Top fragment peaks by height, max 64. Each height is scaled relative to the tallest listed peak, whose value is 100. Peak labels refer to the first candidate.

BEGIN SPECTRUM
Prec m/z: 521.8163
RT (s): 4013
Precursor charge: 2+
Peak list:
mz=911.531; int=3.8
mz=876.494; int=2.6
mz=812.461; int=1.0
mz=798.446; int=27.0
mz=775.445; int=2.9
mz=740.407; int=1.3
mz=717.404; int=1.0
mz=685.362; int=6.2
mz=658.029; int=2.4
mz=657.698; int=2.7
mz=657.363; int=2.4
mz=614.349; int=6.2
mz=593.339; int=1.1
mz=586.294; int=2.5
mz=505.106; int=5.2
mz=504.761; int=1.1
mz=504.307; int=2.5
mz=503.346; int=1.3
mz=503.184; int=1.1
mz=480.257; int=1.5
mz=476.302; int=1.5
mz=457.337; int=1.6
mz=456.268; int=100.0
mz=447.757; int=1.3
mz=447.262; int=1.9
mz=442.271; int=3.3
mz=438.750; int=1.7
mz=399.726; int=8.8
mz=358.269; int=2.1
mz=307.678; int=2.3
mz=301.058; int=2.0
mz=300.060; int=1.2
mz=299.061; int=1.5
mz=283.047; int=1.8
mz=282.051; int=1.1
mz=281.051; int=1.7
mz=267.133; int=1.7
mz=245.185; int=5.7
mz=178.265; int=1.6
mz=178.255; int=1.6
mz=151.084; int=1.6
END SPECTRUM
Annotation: 245.185 y2 +IL, 358.269 y3 +L, 457.337 y4 +V, 586.294 b5, 685.362 b6 +V, 798.446 b7 +L, 399.726 b7++, 911.531 b8 +I, 456.268 b8++, 447.262 b8-H2O++, 447.757 b8-NH3++, 657.363 a6
Best candidate: NRTDVVLIL, 95%
Bonds covered: 4 of 8
Organism: Homo sapiens
Probable co-eluting peptide: TSLFIARSF (2+, m/z 521.29): 480.257 y4, 593.339 y5, 740.407 y6, 876.494 b8

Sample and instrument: The sample was sourced from Homo sapiens. Tissue lysed in CHAPS buffer; HLA-I (W6/32) and HLA-II (Tü39/L243) immunoaffinity purification, TFA elution, ultrafiltration; some ZipTip C18 desalted, others direct injection; label-free DDA on Orbitrap Fusion Lumos. Sample details: material: brain tumor tissue; clinical group: medulloblastoma; extract: HLA class I immunoprecipitation (W6/32). The analysis was done without digesting the sample with a protease. Spectra were acquired by CID fragmentation; the instrument was Orbitrap Fusion Lumos.